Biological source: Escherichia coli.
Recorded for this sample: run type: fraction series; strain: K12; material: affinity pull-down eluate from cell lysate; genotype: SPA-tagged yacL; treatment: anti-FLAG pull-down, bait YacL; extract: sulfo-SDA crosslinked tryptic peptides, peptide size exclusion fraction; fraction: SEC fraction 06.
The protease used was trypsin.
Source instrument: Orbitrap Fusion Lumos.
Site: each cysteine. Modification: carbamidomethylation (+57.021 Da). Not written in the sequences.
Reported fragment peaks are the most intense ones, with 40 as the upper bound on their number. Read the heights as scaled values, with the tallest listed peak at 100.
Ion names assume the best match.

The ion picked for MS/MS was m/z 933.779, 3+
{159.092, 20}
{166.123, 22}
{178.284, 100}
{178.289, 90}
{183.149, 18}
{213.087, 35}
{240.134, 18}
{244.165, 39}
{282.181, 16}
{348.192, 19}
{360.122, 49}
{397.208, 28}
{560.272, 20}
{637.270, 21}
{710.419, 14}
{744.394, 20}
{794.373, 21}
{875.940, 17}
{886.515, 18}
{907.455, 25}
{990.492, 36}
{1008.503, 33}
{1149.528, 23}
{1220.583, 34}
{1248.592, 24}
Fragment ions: 244.165 y2; 282.181 internal PLA; 348.192 internal YAL; 360.122 internal PDM[Oxidation]; 397.208 internal PLAD; 560.272 b5; 637.270 y5; 794.373 b7; 907.455 b8; 990.492 b9-H2O; 1008.503 b9; 1149.528 y10; 1220.583 b11; 1248.592 y11
Call: YPLADYALTPDM[Oxidation]AIVDANLVM[Oxidation]DMPK
Conf.: 0.55
Not ruled out: YPLADYALTPDM[Oxidation]AIVDANLVMDM[Oxidation]PK (0.30)